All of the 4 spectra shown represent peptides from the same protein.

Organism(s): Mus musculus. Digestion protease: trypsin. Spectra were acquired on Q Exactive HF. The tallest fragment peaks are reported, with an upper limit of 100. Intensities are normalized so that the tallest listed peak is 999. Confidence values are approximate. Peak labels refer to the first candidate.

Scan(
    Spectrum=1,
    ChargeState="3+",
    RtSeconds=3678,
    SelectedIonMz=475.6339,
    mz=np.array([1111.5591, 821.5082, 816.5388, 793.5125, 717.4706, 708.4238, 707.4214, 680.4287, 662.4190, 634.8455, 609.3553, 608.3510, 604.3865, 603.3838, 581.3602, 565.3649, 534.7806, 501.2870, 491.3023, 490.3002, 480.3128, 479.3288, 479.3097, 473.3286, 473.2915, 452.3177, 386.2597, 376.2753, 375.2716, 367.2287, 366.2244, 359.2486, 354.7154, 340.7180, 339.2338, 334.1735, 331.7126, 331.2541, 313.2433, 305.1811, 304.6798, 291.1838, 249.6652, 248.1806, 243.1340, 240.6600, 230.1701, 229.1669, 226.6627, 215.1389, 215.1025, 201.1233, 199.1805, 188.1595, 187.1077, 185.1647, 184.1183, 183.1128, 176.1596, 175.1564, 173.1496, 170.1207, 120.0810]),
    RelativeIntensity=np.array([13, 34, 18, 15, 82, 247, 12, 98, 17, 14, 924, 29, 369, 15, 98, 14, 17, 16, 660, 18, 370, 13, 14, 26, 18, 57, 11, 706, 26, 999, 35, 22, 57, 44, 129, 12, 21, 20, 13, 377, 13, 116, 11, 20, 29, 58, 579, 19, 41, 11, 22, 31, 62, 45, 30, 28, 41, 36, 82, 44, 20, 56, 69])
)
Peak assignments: 376.2753 y1 +K(tmt); 491.3023 y2 +D; 604.3865 y3 +I; 717.4706 y4 +L; 816.5388 y5 +V; 473.2915 y6^2 +E; 367.2287 b1 +(tmt)-H; 184.1183 b1^2; 480.3128 b2 +I; 240.6600 b2^2; 609.3553 b3 +E; 305.1811 b3^2; 708.4238 b4 +V; 354.7154 b4^2; 821.5082 b5 +L; 359.2486 y1-NH3; 339.2338 a1; 452.3177 a2; 581.3602 a3; 680.4287 a4; 793.5125 a5; 215.1389 internal IE-CO; 243.1340 internal IE; 230.1701 cleaved tag
Top candidate: (tmt)-HIEVLIDK(tmt)
Match confidence: 99%
Other possibilities: none

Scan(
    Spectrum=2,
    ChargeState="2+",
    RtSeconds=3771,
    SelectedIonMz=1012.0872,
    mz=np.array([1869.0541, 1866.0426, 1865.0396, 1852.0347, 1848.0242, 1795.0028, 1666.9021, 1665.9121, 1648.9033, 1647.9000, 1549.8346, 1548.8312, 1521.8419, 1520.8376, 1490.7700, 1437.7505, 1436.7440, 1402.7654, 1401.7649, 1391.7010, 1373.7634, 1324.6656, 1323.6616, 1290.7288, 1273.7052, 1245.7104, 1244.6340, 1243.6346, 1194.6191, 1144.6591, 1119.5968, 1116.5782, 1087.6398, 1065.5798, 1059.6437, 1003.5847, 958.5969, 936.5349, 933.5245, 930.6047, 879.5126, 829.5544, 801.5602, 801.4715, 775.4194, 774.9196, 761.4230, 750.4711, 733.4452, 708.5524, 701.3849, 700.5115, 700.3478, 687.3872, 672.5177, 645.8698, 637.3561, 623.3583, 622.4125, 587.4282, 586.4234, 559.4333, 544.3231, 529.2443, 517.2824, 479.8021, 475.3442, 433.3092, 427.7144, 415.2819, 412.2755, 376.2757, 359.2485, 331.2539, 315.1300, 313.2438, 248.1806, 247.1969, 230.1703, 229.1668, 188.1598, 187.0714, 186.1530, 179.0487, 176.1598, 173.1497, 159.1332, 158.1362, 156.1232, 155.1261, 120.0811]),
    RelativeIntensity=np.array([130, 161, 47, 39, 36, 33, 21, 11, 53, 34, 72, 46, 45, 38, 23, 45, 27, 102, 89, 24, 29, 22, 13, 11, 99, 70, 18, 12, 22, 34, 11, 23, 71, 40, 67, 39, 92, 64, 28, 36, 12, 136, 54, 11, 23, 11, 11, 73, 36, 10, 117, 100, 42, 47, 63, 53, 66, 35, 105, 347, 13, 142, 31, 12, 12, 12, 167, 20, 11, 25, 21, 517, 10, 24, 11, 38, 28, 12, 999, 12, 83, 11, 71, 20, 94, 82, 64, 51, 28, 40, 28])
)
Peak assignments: 376.2757 y1 +K(tmt); 475.3442 y2 +V; 622.4125 y3 +F; 750.4711 y4 +Q; 879.5126 y5 +E; 936.5349 y6 +G; 1065.5798 y7 +E; 1194.6191 y8 +E; 1323.6616 y9 +E; 1436.7440 y10 +L; 587.4282 b1 +(tmt)-K(tmt); 700.5115 b2 +L; 829.5544 b3 +E; 958.5969 b4 +E; 1087.6398 b5 +E; 544.3231 b5^2; 1144.6591 b6 +G; 1273.7052 b7 +E; 637.3561 b7^2; 1401.7649 b8 +Q; 701.3849 b8^2; 1548.8312 b9 +F; 774.9196 b9^2; 1647.9000 b10 +V; 359.2485 y1-NH3; 733.4452 y4-NH3; 559.4333 a1; 672.5177 a2; 801.5602 a3; 930.6047 a4; 1059.6437 a5; 1245.7104 a7; 1373.7634 a8; 1520.8376 a9; 187.0714 internal EG; 315.1300 internal GEQ; 120.0811 F immonium; 230.1703 cleaved tag; 1402.7654 b8 iso1; 1437.7505 y10 iso1; 1521.8419 a9 iso1; 1549.8346 b9 iso1; 1648.9033 b10 iso1
Top candidate: (tmt)-K(tmt)LEEEGEQFVK(tmt)
Match confidence: 99%
Other possibilities: none

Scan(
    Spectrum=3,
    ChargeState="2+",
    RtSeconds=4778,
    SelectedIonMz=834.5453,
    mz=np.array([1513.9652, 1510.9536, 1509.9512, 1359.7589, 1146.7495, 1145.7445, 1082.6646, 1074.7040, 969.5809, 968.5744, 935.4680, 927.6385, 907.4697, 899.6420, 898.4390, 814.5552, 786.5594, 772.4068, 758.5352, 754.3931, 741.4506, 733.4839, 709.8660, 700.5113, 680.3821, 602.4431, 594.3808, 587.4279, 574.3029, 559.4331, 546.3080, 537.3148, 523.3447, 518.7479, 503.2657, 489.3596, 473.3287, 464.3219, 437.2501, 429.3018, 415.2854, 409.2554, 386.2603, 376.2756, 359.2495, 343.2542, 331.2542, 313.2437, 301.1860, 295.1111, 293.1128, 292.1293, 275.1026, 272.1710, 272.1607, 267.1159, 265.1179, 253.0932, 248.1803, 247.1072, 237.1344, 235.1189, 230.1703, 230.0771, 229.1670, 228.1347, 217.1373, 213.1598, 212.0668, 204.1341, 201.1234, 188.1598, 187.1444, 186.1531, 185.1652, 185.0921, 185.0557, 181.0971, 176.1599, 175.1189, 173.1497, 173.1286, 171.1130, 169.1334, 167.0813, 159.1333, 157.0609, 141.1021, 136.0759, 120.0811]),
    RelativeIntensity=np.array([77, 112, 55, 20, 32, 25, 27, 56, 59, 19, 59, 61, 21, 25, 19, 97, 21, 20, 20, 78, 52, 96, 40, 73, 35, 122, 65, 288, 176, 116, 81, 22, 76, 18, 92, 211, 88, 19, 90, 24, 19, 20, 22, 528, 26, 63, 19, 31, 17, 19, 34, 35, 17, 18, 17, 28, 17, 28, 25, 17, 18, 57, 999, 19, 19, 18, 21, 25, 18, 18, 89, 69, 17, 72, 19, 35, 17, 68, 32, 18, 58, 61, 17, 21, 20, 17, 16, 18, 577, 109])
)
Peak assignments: 376.2756 y1 +K(tmt); 523.3447 y2 +F; 594.3808 y3 +A; 741.4506 y4 +F; 968.5744 y7 +GGI; 587.4279 b1 +(tmt)-K(tmt); 700.5113 b2 +I; 814.5552 b4 +GG; 927.6385 b5 +I; 464.3219 b5^2; 1074.7040 b6 +F; 1145.7445 b7 +A; 359.2495 y1-NH3; 559.4331 a1; 786.5594 a4; 899.6420 a5; 228.1347 internal IGG; 120.0811 F immonium; 230.1703 cleaved tag; 1146.7495 b7 iso1
Top candidate: (tmt)-K(tmt)IGGIFAFK(tmt)
Match confidence: 99%
Other possibilities: none

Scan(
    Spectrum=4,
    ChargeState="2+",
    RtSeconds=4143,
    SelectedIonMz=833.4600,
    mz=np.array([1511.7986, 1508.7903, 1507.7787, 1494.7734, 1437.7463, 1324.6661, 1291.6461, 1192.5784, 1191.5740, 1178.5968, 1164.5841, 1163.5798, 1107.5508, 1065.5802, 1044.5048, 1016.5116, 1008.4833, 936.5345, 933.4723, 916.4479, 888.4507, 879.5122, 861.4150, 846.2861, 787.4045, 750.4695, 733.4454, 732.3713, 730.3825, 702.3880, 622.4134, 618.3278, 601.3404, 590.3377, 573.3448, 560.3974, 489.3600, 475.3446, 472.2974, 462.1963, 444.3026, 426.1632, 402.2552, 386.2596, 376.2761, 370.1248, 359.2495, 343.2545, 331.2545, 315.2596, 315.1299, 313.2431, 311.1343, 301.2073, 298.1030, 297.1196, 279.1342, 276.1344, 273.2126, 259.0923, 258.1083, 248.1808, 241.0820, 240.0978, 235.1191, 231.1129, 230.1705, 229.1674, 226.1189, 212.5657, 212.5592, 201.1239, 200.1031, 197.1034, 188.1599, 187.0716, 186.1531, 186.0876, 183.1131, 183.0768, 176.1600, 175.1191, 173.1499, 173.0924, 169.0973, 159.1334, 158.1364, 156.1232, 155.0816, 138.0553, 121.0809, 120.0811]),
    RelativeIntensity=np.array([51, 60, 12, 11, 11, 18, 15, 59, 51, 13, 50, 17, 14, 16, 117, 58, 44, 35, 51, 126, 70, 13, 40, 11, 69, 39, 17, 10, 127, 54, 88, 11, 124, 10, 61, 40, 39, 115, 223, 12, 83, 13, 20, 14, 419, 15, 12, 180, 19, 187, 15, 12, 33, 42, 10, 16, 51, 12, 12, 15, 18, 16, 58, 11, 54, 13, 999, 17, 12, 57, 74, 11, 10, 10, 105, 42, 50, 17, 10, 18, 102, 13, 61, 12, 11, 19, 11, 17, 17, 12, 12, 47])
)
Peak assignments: 376.2761 y1 +K(tmt); 475.3446 y2 +V; 622.4134 y3 +F; 750.4695 y4 +Q; 879.5122 y5 +E; 936.5345 y6 +G; 1065.5802 y7 +E; 343.2545 b1 +(tmt)-L; 472.2974 b2 +E; 601.3404 b3 +E; 730.3825 b4 +E; 787.4045 b5 +G; 916.4479 b6 +E; 1044.5048 b7 +Q; 1191.5740 b8 +F; 359.2495 y1-NH3; 733.4454 y4-NH3; 315.2596 a1; 444.3026 a2; 573.3448 a3; 702.3880 a4; 888.4507 a6; 1016.5116 a7; 1163.5798 a8; 187.0716 internal EG; 240.0978 internal EQ-H2O; 241.0820 internal EE-H2O; 258.1083 internal EQ; 259.0923 internal EE; 276.1344 internal QF; 297.1196 internal GEQ-H2O; 315.1299 internal GEQ; 462.1963 internal GEQF; 120.0811 F immonium; 230.1705 cleaved tag; 1192.5784 b8 iso1
Top candidate: (tmt)-LEEEGEQFVK(tmt)
Match confidence: 99%
Other possibilities: none

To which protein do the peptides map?
Sterol carrier protein 2 (Scp2, P32020).

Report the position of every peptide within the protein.
HIEVLIDK (143-150), KLEEEGEQFVK (443-453), LEEEGEQFVK (444-453), KIGGIFAFK (454-462).

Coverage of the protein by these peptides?
28 of 547 residues, which is 5%.